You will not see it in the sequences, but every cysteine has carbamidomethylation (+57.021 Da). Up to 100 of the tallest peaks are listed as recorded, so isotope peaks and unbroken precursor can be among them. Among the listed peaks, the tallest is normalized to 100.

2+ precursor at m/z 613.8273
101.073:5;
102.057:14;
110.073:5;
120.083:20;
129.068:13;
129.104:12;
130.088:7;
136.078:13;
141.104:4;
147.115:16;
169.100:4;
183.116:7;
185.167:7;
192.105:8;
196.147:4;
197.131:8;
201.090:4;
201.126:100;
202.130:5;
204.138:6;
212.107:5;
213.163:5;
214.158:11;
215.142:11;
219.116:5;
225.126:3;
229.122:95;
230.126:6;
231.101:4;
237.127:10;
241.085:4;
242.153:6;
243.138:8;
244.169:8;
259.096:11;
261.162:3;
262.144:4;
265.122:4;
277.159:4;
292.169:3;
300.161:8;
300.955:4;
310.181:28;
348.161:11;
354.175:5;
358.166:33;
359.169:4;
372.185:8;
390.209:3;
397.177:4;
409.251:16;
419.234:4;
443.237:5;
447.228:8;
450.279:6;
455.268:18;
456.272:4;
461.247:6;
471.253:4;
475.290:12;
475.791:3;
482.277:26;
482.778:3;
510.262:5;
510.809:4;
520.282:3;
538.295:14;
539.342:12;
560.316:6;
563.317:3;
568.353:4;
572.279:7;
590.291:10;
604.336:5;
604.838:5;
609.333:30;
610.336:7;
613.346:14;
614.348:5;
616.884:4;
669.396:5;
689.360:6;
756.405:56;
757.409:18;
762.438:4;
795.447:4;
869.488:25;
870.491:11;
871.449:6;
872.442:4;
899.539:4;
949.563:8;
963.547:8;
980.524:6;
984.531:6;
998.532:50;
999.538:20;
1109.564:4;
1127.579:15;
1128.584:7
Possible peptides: {"VEELFAEVYK": "confident"}
Mods: none | Precursor error: +13.8 ppm | Neutral mass: 1225.640 Da | Residues whose order the peaks leave open: none
Ions assigned:
imm E: 102.057
imm F: 120.083
y1-H2O: 129.104
y1-NH3: 130.088
imm Y: 136.078
y1: 147.115
internal-AE: 201.090
a2: 201.126
a2 iso1: 202.130
internal-EL-CO: 215.142
internal-FA: 219.116
internal-EL-H2O: 225.126
b2: 229.122
b2 iso1: 230.126
internal-EE-CO: 231.101
internal-EE-H2O: 241.085
internal-EL: 243.138
internal-EE: 259.096
internal-LF: 261.162
y2-H2O: 292.169
internal-AEV: 300.161
y2: 310.181
internal-FAE: 348.161
b3: 358.166
b3 iso1: 359.169
internal-EEL: 372.185
internal-ELF: 390.209
y3: 409.251
internal-FAEV: 447.228
internal-ELFA: 461.247
b4: 471.253
y4-H2O: 520.282
y4: 538.295
y5: 609.333
y5 iso1: 610.336
b6: 689.360
y6: 756.405
y6 iso1: 757.409
y7: 869.488
y7 iso1: 870.491
y8-H2O: 980.524
y8: 998.532
y8 iso1: 999.538
y9-H2O: 1109.564
y9: 1127.579
y9 iso1: 1128.584

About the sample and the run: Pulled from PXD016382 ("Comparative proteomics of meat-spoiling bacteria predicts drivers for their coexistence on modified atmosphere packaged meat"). Recorded for this sample: material: bacterial cells; medium: meat simulation medium; time: exponential growth phase. The proteins underwent trypsin digestion. MS/MS on Q Exactive HF-X, fragmentation by HCD.